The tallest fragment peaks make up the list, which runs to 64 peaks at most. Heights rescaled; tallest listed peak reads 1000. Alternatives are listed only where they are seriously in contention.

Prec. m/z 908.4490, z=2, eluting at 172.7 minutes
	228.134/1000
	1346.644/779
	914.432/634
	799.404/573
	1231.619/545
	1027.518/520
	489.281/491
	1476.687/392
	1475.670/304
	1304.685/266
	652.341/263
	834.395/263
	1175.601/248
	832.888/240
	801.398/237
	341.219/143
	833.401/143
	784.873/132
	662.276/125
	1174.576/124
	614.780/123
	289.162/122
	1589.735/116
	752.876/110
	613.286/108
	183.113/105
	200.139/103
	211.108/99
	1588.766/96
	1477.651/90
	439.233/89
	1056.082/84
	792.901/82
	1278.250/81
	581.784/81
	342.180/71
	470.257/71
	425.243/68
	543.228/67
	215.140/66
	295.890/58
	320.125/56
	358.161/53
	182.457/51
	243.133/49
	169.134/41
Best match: LNLEDGFLDFYSINR
Reliability: near certain, 99%
Close rivals: nothing close
Modifications: none
Formula: C83H122N20O26
Theoretical neutral mass: 1814.8839 Da
Precursor error: -0.3 ppm
Backbone bonds with an ion: 11 of 14
Protein match: Protocadherin Fat 3 (FAT3, Q8TDW7)
Protein positions: 706-720
Observed mass: 1814.883 Da
Fragment assignments:
200.139	a2
211.108	b2-NH3
215.140	int LE-CO
228.134	b2
243.133	int LE
289.162	y2
320.125	int DGF
341.219	b3
358.161	int LED
470.257	b4
489.281	y4
652.341	y5
799.404	y6
914.432	y7
1027.518	y8
1174.576	y9
1231.619	y10
1346.644	y11
1475.670	y12
1588.766	y13

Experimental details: Sample organism: Homo sapiens. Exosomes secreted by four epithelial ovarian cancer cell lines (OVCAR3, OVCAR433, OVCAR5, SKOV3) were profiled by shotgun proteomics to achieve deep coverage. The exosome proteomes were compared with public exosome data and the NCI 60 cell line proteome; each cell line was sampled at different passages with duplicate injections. Sample details: strain: OVCAR433; material: exosomes from cell culture; health: epithelial ovarian cancer; method: Q Exactive LC-MS/MS. The proteins had been digested by trypsin. How were the ions fragmented? By HCD.